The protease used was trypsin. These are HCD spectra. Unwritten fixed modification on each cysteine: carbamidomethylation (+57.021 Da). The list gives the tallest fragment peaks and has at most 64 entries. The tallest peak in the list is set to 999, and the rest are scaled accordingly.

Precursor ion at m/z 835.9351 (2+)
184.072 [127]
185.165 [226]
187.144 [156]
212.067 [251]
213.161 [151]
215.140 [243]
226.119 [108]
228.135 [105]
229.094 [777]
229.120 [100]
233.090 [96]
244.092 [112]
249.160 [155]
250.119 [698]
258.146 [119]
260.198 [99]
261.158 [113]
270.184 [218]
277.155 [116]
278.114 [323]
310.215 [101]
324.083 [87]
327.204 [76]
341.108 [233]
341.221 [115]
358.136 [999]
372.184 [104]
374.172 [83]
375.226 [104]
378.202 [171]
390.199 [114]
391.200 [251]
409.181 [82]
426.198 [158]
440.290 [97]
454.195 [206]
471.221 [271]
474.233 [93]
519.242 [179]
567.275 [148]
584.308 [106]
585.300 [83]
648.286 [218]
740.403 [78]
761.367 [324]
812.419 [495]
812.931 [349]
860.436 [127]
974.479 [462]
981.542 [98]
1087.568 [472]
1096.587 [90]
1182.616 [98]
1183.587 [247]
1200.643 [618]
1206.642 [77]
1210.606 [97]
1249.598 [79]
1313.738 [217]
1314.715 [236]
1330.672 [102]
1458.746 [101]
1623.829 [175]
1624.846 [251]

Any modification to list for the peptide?
Nope.

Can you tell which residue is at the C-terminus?
K, lysine.

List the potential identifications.
NNEILINVLEEENK (prob. 0.99)

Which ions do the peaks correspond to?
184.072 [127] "n/a"
185.165 [226] "int. VL-CO"
187.144 [156] "n/a"
212.067 [251] "b2-NH3"
213.161 [151] "int. VL"
215.140 [243] "n/a"
226.119 [108] "n/a"
228.135 [105] "int. IN"
229.094 [777] "b2"
229.120 [100] "n/a"
233.090 [96] "n/a"
244.092 [112] "int. NE"
249.160 [155] "n/a"
250.119 [698] "n/a"
258.146 [119] "n/a"
260.198 [99] "n/a"
261.158 [113] "y2"
270.184 [218] "n/a"
277.155 [116] "n/a"
278.114 [323] "n/a"
310.215 [101] "n/a"
324.083 [87] "n/a"
327.204 [76] "int. INV"
341.108 [233] "b3-NH3"
341.221 [115] "int. LIN"
358.136 [999] "b3"
372.184 [104] "y3-H2O"
374.172 [83] "n/a"
375.226 [104] "n/a"
378.202 [171] "n/a"
390.199 [114] "y3"
391.200 [251] "n/a"
409.181 [82] "n/a"
426.198 [158] "n/a"
440.290 [97] "int. LINV"
454.195 [206] "b4-NH3"
471.221 [271] "b4"
474.233 [93] "n/a"
519.242 [179] "y4"
567.275 [148] "b5-NH3"
584.308 [106] "b5"
585.300 [83] "n/a"
648.286 [218] "y5"
740.403 [78] "n/a"
761.367 [324] "y6"
812.419 [495] "n/a"
812.931 [349] "n/a"
860.436 [127] "y7"
974.479 [462] "y8"
981.542 [98] "n/a"
1087.568 [472] "y9"
1096.587 [90] "n/a"
1182.616 [98] "n/a"
1183.587 [247] "n/a"
1200.643 [618] "y10"
1206.642 [77] "n/a"
1210.606 [97] "n/a"
1249.598 [79] "n/a"
1313.738 [217] "y11"
1314.715 [236] "n/a"
1330.672 [102] "n/a"
1458.746 [101] "n/a"
1623.829 [175] "n/a"
1624.846 [251] "n/a"

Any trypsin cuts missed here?
No site was missed.

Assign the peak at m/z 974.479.
The ion at m/z 974.479 is y8, corresponding to the last 8 residues (NVLEEENK), charge 1+.

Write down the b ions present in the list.
b2, b3, b4 and b5.